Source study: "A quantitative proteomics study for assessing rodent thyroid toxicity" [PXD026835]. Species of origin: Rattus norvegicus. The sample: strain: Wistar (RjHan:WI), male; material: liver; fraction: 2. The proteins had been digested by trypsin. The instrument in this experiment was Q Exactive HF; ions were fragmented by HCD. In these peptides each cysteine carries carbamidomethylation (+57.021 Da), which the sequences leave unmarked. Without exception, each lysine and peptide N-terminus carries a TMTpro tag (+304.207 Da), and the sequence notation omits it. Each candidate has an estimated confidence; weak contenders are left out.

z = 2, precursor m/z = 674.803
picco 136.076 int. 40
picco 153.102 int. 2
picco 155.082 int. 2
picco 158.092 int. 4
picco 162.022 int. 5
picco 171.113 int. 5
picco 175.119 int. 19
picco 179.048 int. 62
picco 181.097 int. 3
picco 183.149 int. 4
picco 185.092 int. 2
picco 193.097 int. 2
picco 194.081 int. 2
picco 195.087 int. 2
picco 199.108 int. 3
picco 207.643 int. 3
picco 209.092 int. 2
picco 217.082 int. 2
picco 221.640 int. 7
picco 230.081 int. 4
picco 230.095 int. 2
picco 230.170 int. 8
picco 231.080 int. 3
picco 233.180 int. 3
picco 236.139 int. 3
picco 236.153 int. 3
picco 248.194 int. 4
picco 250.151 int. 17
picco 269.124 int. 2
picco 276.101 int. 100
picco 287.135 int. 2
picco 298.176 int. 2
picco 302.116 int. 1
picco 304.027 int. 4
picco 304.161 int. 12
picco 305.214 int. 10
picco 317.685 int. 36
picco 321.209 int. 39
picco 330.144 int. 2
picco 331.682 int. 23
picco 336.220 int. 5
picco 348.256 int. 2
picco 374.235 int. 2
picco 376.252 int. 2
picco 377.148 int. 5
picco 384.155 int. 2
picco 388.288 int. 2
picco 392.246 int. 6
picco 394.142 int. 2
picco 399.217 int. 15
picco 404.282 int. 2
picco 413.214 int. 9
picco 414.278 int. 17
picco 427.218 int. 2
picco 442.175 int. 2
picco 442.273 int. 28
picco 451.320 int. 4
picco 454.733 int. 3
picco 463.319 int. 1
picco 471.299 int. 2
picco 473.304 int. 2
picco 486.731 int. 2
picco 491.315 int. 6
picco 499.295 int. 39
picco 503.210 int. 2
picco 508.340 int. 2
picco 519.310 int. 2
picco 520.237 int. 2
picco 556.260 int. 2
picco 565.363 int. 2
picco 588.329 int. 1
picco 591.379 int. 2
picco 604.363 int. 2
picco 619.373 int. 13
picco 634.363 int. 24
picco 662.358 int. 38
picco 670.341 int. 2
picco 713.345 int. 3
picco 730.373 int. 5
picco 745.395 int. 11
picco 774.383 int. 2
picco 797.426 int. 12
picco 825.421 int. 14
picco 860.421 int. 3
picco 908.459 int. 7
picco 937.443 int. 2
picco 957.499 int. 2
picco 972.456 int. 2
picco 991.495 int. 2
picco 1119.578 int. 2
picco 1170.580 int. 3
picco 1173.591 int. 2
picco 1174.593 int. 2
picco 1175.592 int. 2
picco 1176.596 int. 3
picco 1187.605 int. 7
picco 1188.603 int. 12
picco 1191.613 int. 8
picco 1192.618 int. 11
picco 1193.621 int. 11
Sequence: HGYYM(ox)TPC
Confidence in the match: 99%
Modifications: oxidation on M5; Theoretical neutral mass: 1347.5912 Da; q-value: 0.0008; Organism: Rattus norvegicus; Precursor neutral mass: 1347.591 Da; Order taken from the database: none
Fragment annotation: y1 179.048 | y2 276.101 | y3 377.148 | b1 442.273 | b2 499.295 | b3 662.358 | b4 825.421 | b4++ 413.214 | b5 972.456 | b5++ 486.731 | b5-CH4SO 908.459 | a1 414.278 | a2 471.299 | a3 634.363 | a4 797.426 | internal-TP-CO 171.113 | internal-TP-H2O 181.097 | internal-TP 199.108 | internal-GYY 384.155 | immonium Y 136.076 | cleaved tag 305.214